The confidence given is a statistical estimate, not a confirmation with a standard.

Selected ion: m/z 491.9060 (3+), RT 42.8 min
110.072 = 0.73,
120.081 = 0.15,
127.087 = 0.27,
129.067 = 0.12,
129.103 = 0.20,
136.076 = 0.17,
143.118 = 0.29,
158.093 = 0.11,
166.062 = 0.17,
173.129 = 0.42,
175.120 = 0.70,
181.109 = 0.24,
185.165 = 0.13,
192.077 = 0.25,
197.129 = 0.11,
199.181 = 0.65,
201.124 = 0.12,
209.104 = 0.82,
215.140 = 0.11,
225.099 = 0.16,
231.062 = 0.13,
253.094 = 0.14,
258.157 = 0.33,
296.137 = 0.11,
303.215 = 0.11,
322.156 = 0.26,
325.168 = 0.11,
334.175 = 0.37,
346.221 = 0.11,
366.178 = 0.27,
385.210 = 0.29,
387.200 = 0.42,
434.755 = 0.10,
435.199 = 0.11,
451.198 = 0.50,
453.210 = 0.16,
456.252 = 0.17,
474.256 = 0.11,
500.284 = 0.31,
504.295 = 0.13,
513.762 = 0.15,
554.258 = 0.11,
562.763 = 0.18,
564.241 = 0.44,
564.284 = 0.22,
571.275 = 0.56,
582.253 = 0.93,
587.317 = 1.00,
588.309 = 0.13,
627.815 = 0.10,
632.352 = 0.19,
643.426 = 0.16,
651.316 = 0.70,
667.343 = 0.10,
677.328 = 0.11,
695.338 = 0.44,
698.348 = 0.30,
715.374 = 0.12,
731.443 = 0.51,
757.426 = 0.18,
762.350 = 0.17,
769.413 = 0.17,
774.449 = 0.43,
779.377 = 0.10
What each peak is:
y1 +R	175.12
y2 +M[Oxidation]	322.16
y3 +E	451.20
y4 +L	564.28
y5 +S	651.32
y6 +Q	779.38
b3 +LDH	366.18
b4 +S	453.21
b5 +E	582.25
b6 +I	695.34
y1-NH3	158.09
y2-CH4SO	258.16
y3-CH4SO	387.20
y4-CH4SO	500.28
y5-CH4SO	587.32
y6-CH4SO	715.37
y6-NH3	762.35
b4-H2O	435.20
b5-H2O	564.24
b6-H2O	677.33
a2	201.12
a5	554.26
a6	667.34
immonium H	110.07
Proposed sequence: LDHSEIQSLEM[Oxidation]R (0.99)
Chemical formula: C60H100N18O23S
Bond coverage: 9 of 11
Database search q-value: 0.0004
Neutral mass: 1472.696 Da
Order taken from the database: L1-H3

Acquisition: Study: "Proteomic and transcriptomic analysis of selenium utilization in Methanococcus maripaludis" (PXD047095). The sample was sourced from Methanococcus maripaludis. The enzyme used for digestion was trypsin. MS2 spectra: HCD, acquired on Q Exactive.